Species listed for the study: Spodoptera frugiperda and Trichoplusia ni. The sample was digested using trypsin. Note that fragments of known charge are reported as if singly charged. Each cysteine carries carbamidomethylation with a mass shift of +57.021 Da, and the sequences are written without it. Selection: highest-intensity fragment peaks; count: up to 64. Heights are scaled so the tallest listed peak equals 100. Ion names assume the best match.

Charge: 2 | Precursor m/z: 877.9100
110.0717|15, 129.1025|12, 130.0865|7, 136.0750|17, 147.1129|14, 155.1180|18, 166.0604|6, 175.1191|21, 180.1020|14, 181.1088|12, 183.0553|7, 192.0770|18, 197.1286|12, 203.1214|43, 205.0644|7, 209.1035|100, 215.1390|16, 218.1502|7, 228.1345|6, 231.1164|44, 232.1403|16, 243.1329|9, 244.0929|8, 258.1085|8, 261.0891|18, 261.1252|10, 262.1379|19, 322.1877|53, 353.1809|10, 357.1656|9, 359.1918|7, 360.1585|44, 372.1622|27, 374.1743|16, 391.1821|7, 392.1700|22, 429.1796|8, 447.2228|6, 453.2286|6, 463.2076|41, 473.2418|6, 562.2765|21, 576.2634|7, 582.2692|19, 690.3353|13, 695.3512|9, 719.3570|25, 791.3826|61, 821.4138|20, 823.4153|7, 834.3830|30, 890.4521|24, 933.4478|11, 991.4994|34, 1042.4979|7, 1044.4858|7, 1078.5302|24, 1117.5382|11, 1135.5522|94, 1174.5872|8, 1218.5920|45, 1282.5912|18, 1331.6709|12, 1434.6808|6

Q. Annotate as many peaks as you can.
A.
- 1135.55: y11
- 791.38: y7
- 1218.59: y12-CH4SO
- 231.12: b2
- 360.16: b3
- 203.12: a2
- 463.21: y4
- 991.50: y9
- 1078.53: y10
- 890.45: y8
- 392.17: y3
- 562.28: y5
- 175.12: y1
- 1282.59: y12
- 261.09: int ME
- 374.17: int MEL
- 215.14: int EL-CO
- 232.14: y2
- 690.34: y6
- 1331.67: y13-CH4SO
- 1117.54: y11-H2O
- 261.13: int LM[+15.9949]
- 243.13: int EL
- 205.06: int M[+15.9949]G
- 473.24: b4
- 228.13: int QV

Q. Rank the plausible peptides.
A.
* VMELM[+15.9949]GSTVTQVACGR | 90%

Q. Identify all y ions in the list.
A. y1, y2, y3, y4, y5, y6, y7, y8, y9, y10, y11 and y12.

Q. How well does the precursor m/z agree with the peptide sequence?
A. The theoretical value, m/z 877.9153, yields a relative error of -6.1 ppm.